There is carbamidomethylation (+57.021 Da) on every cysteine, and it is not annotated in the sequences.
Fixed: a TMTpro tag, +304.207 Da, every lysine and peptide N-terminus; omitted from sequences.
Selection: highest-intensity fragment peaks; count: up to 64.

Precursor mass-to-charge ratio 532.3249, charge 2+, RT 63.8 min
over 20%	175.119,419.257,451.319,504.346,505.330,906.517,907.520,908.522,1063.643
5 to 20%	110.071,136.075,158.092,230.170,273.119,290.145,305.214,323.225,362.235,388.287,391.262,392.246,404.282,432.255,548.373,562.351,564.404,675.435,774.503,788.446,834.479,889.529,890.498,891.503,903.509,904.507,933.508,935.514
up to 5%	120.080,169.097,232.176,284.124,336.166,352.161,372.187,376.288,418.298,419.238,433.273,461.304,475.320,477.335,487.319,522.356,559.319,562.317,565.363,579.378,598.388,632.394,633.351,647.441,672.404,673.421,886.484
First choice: SLGLVDR 0.99
Modifications: only the fixed ones
Chemical formula: C40[13C]7H83N11[15N]2O14
Theoretical neutral mass: 1062.6358 Da
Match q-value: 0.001
Measured neutral mass: 1062.635 Da
Order not fixed by the main ion series: none
Labelled peaks:
mz,ion
175.119,y1
290.145,y2
559.319,y5
672.404,y6
392.246,b1
505.330,b2
562.351,b3
675.435,b4
774.503,b5
889.529,b6
158.092,y1-NH3
273.119,y2-NH3
372.187,y3-NH3
487.319,b2-H2O
477.335,a2
647.441,a4
1063.643,p
305.214,tag ion

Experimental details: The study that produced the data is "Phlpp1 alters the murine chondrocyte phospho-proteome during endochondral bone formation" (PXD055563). In terms of species, the sample is from Mus musculus. Recorded for this sample: material: chondrocytes; extract: total protein (unenriched); fraction: 05. The proteins were cleaved with trypsin. The spectra were recorded on Orbitrap Fusion Lumos.